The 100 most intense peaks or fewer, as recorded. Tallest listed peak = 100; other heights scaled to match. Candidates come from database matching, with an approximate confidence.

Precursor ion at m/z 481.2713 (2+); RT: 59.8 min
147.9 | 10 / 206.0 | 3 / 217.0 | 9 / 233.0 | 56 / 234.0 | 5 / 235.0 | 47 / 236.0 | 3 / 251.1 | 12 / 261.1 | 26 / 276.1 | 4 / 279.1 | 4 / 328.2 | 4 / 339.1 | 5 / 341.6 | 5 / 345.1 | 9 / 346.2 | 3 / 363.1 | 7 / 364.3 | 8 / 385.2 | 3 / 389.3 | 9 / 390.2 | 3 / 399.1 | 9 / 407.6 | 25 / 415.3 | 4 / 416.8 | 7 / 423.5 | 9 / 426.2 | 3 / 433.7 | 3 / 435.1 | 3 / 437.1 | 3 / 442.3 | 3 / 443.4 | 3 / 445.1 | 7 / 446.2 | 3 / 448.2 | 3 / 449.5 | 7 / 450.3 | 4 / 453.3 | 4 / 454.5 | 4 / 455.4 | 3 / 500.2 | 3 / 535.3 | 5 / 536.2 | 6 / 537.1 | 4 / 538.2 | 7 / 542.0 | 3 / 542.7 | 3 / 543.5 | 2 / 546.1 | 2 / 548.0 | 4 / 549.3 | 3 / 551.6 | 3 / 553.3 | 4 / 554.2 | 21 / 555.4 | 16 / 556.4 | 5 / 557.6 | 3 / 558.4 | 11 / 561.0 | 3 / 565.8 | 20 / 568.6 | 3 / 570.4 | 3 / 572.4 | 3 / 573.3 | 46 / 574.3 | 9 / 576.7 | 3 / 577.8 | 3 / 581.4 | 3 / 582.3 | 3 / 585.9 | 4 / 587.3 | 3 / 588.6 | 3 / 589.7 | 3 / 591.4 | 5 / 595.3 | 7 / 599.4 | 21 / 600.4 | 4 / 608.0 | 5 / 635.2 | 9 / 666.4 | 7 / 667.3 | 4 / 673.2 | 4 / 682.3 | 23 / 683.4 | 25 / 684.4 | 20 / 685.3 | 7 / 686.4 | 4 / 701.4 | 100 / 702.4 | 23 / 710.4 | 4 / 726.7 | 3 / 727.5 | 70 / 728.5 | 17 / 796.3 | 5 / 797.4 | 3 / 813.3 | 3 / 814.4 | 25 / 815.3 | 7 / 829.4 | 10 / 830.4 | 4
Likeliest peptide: FLKPIQSE
Assignment confidence: confident
Mods: none
Elemental formula: C45H72N10O13
Explained intensity: 54%
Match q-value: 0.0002
Source protein: Adenylyl cyclase-associated protein (cap1, P36621)
Taxon: Schizosaccharomyces pombe
Neutral mass: 960.528 Da
Marked peaks: 147.9 -> y1, 217.0 -> y2-H2O, 233.0 -> a2, 235.0 -> y2, 261.1 -> b2, 345.1 -> y3-H2O, 363.1 -> y3, 389.3 -> b3, 390.2 -> b3 13C, 573.3 -> y5, 574.3 -> y5 13C, 581.4 -> b5-H2O, 599.4 -> b5, 600.4 -> b5 13C, 683.4 -> y6-H2O, 701.4 -> y6, 702.4 -> y6 13C, 710.4 -> b6-NH3, 727.5 -> b6, 728.5 -> b6 13C, 814.4 -> y7 or b7

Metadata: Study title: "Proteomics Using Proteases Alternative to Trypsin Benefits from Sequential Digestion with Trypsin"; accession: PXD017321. This one is from Schizosaccharomyces pombe OY26. Sample details: strain: oy26; material: whole cell lysate; extract: in-gel digest with GluC. The protease used was Glu-C. Data were collected with CID fragmentation on LTQ Orbitrap Elite. Fragments were measured at unit resolution, so match them within 0.5 m/z.